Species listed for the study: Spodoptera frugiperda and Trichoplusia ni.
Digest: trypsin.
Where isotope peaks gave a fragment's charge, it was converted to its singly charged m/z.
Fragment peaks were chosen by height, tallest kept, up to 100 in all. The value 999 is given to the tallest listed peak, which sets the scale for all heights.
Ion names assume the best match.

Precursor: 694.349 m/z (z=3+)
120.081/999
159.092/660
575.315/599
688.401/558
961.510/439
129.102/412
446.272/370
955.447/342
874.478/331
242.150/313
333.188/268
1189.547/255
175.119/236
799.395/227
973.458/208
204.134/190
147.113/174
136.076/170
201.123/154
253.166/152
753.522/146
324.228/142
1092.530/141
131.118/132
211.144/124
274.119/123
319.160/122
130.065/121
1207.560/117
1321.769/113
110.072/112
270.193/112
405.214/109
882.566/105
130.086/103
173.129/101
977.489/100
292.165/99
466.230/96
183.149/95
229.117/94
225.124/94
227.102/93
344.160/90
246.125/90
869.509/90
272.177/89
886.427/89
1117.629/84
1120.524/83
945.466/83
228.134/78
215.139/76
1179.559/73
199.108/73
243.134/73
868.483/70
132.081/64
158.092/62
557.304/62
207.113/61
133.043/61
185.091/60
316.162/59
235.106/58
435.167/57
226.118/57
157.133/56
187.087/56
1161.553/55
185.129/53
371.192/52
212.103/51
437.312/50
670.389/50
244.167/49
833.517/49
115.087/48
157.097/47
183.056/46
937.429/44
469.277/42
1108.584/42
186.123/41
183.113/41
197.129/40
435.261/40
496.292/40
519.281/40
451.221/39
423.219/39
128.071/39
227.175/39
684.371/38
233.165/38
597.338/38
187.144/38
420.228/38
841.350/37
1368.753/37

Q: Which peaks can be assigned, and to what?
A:
mz,ion
120.08,imm F
158.09,y1-NH3+
159.09,imm W
175.12,y1+
199.11,internal-PE-CO
207.11,internal-SF-CO
215.14,internal-IE-CO
225.12,internal-IE-H2O
227.10,internal-PE
235.11,internal-SF
243.13,internal-IE
246.13,internal-SW-CO
253.17,b2-NH3+
270.19,b2+
274.12,internal-SW
316.16,y3-NH3+
333.19,y3+
446.27,y4+
496.29,b4+
557.30,y5-H2O+
575.32,y5+
597.34,b5+
670.39,y6-H2O+
684.37,b6+
688.40,y6+
799.40,b7+
874.48,y7+
886.43,b8+
945.47,a9+
955.45,b9-H2O+
961.51,y8+
973.46,b9+
1092.53,a10+
1108.58,y9+
1120.52,b10+
1179.56,a11+
1189.55,b11-H2O+
1207.56,b11+

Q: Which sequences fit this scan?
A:
* IRPETSDSSFSWIELGTR, 0.99

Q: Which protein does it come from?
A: Methionine--tRNA ligase, cytoplasmic (LOC118279867, A0A9R0E3E4, Spodoptera frugiperda), residues 619 to 636 (shared; other genes: 1).

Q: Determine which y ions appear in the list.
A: y1, y3, y4, y5, y6, y7, y8 and y9.

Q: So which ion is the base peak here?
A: The peak at m/z 120.081 is the ion imm F, which here means the immonium ion of phenylalanine.

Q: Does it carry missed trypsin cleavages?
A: No, none.